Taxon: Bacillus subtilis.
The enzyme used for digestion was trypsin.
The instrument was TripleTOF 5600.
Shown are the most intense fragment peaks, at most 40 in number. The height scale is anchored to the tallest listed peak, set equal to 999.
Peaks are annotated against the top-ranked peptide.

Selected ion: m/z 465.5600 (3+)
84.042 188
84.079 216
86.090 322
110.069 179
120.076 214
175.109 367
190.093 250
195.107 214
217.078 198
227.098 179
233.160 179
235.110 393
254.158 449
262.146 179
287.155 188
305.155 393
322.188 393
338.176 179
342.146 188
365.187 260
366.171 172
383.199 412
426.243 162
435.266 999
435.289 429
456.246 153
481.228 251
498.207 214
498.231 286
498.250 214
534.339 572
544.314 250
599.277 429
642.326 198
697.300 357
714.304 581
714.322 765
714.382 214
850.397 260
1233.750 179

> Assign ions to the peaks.
y2	322.188
y3	435.266
y4	534.339
b2	254.158
b3	383.199
b4	498.231
b5	599.277
b6	714.304
y2-NH3	305.155
b3-H2O	365.187
b3-NH3	366.171

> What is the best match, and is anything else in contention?
RPEDTDM(ox)VIFR
Confidence: very strong, 99%

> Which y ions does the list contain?
y2, y3 and y4.

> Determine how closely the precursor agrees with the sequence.
Error in ppm: -5.6 (calculated m/z 465.5626).

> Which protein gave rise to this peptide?
Isocitrate dehydrogenase [NADP] (icd, P39126), residues 134 to 144.